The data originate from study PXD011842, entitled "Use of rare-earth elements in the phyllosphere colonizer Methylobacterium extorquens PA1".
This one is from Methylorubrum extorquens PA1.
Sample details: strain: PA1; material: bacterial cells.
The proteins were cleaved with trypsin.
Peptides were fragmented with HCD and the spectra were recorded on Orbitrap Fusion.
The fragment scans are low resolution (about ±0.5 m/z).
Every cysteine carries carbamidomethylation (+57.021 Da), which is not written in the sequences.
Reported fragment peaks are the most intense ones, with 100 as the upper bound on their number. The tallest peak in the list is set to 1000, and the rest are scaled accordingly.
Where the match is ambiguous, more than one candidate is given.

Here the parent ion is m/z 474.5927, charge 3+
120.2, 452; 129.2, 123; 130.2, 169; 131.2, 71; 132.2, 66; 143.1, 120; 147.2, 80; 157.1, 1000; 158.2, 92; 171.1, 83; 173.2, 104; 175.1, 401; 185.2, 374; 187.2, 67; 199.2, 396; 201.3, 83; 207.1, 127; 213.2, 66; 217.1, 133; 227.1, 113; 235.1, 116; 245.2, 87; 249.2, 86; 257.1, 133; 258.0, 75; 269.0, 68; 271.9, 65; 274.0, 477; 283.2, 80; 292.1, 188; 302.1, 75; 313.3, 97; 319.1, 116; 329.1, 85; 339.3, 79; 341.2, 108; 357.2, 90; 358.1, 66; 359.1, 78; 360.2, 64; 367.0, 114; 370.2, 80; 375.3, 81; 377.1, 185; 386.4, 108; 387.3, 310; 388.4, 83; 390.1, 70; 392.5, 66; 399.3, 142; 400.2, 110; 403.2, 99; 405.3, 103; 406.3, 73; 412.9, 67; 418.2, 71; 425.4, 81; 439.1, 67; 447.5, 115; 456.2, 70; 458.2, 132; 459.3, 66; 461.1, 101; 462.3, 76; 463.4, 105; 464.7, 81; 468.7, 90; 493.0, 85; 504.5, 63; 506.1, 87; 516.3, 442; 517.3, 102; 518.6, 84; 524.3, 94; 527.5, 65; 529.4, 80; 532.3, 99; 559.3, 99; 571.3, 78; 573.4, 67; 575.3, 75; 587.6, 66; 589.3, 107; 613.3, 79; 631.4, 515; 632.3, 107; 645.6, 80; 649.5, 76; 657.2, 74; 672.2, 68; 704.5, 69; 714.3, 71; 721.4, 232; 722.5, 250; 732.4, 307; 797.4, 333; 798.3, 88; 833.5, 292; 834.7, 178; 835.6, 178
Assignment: AIFSGLTTDELVR [0.99]
Chemical formula: C63H104N16O21 | Mass error: +0.1 ppm | Intensity explained: 41% | Bond coverage: 8 of 12 | Observed mass: 1420.756 Da | Stretches of unproven order: A1-I2, F3-L6
Explained peaks: y(1) = 175.1; y(2) = 274.0; y(3) = 387.3; y(4) = 516.3; y(5) = 631.4; y(6) = 732.4; y(7) = 833.5; b(2) = 185.2; b(6) = 589.3; y(3)-NH3 = 370.2; y(5)-H2O = 613.3; y(6)-H2O = 714.3; b(5)-H2O = 458.2; b(6)-H2O = 571.3; a(2) or y(1)-H2O = 157.1; imm F = 120.2; y(3) M+1 = 388.4; y(4) M+1 = 517.3; y(5) M+1 = 632.3; y(7) M+1 = 834.7